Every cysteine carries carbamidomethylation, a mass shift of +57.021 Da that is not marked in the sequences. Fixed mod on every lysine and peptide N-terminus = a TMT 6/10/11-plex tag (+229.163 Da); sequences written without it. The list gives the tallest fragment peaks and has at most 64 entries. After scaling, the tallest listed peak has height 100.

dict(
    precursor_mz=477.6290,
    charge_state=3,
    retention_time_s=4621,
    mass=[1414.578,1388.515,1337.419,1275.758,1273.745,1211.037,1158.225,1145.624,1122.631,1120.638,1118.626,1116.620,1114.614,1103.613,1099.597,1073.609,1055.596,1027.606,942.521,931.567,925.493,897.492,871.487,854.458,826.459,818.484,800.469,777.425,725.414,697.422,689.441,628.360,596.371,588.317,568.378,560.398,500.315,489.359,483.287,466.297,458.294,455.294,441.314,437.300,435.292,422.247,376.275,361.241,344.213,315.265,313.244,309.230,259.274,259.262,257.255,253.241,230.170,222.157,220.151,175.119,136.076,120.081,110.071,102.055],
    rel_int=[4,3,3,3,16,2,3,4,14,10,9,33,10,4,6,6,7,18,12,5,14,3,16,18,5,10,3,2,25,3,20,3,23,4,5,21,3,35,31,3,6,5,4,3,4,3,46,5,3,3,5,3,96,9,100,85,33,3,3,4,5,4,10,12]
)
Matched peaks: 376.275 -> y1 +K; 489.359 -> y2 +L; 560.398 -> y3 +A; 689.441 -> y4 +E; 818.484 -> y5 +E; 931.567 -> y6 +L; 344.213 -> b1 +N; 500.315 -> b2 +R; 871.487 -> b5 +LEE; 942.521 -> b6 +A; 1055.596 -> b7 +L; 800.469 -> y5-H2O; 483.287 -> b2-NH3; 596.371 -> b3-NH3; 725.414 -> b4-NH3; 854.458 -> b5-NH3; 925.493 -> b6-NH3; 1027.606 -> a7; 102.055 -> immonium E; 230.170 -> intact tag
Best match: NRLEEALK, confident, 99%
Theoretical neutral mass: 1429.8659 Da
Error: -0.5 ppm
Explained intensity: 41%
Source protein: Spectrin alpha (MGAL_10B045158, A0A8B6D810)
Taxon: Mytilus galloprovincialis
Observed mass: 1429.865 Da
Stretches of unproven order: none

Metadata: Derived from Mytilus galloprovincialis. Experimental condition: run type: fraction series; material: gills; mixed conditions: control, solvent control (acetone) and TDCPP 10 µg/L at 7 and 28 days; extract: high pH reversed-phase peptide fraction; fraction: fraction 4. Proteins were cut into peptides with trypsin. The instrument in this experiment was LTQ Orbitrap Elite.